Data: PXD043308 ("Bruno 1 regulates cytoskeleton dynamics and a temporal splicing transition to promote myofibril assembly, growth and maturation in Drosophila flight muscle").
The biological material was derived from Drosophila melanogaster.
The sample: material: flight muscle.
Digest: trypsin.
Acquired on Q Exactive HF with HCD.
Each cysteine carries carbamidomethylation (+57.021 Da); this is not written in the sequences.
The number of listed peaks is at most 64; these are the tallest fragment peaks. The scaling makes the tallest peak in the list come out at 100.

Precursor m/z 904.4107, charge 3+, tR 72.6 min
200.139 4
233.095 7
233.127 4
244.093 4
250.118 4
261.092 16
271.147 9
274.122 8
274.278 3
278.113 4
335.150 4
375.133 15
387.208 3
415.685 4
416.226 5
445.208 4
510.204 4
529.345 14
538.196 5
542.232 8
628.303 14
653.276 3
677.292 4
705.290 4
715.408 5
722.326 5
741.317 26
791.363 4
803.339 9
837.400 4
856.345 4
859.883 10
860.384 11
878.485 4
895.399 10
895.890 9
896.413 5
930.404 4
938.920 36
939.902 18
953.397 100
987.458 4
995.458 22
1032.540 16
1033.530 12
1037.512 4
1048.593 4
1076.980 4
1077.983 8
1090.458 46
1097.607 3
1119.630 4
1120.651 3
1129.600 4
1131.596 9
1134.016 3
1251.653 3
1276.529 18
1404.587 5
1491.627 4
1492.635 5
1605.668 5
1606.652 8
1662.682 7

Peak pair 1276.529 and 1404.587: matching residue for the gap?
The gap amounts to 128.058; the matching residue is glutamine (Q) at residue mass 128.059.

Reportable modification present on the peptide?
No.

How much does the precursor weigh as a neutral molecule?
2710.210 Da, obtained as 3 × (m/z − 1.00728).

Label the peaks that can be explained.
335.150 [y2+] | 741.317 [y5+] | 856.345 [y6+] | 953.397 [y7+] | 1090.458 [y8+] | 1276.529 [y9+] | 1404.587 [y10+] | 1491.627 [y11+] | 1605.668 [y12+] | 803.339 [y12++] | 859.883 [y13++] | 895.399 [y14++] | 938.920 [y15++] | 995.458 [y16++] | 1076.980 [y17++] | 1134.016 [y18++] | 445.208 [b4+] | 722.326 [b6+] | 930.404 [y15-NH3++] | 542.232 [b5-NH3+] | 705.290 [b6-NH3+] | 233.095 [int(ME-CO)] | 244.093 [int(EN)] | 250.118 [int(NY-CO)] | 261.092 [int(ME)] | 278.113 [int(NY)] | 375.133 [int(MEN)] | 538.196 [int(MENY)] | 860.384 [y13++ iso1] | 1492.635 [y11+ iso1]

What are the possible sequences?
AIMENYISALNSQWHPDCFVCR (prob. 99%)

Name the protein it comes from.
Paxillin (Pax, Q9BPQ9), residues 472 to 493 (shared; other genes: 1).